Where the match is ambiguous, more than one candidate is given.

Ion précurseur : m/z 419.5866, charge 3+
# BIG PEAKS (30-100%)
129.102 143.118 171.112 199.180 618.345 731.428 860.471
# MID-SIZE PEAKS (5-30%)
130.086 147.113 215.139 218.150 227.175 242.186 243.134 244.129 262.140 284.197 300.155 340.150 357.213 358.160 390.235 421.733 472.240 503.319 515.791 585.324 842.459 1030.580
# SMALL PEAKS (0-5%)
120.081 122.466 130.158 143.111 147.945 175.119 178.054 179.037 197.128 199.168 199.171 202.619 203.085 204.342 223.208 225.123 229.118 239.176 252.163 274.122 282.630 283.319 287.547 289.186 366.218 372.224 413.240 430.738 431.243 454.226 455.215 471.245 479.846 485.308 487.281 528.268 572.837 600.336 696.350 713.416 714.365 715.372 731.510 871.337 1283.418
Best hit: LLGLELDLKDK
Assignment confidence: 0.99
Modifications: none; Chemical formula: C57H101N13O18; Calculated monoisotopic mass: 1255.7388 Da; Precursor mass error: -0.6 ppm; Intensity explained: 88%
Marked peaks: 147.113 -> y1+; 262.140 -> y2+; 390.235 -> y3+; 503.319 -> y4+; 252.163 -> y4++; 618.345 -> y5+; 731.428 -> y6+; 366.218 -> y6++; 860.471 -> y7+; 430.738 -> y7++; 487.281 -> y8++; 1030.580 -> y9+; 515.791 -> y9++; 227.175 -> b2+; 284.197 -> b3+; 129.102 -> y1-H2O+; 130.086 -> y1-NH3+; 244.129 -> y2-H2O+; 372.224 -> y3-H2O+; 485.308 -> y4-H2O+; 600.336 -> y5-H2O+; 713.416 -> y6-H2O+; 357.213 -> y6-H2O++; 842.459 -> y7-H2O+; 421.733 -> y7-H2O++; 199.180 -> a2+; 143.118 -> internal-LG-CO; 171.112 -> internal-LG; 215.139 -> internal-LE-CO; 225.123 -> internal-LE-H2O; 229.118 -> internal-LD; 242.186 -> internal-LK; 243.134 -> internal-LE; 300.155 -> internal-GLE; 340.150 -> internal-ELD-H2O; 358.160 -> internal-ELD; 413.240 -> internal-LGLE; 471.245 -> internal-LELD; 472.240 -> internal-DLKD

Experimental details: Digest: trypsin. Measured on Orbitrap Exploris 480 (HCD).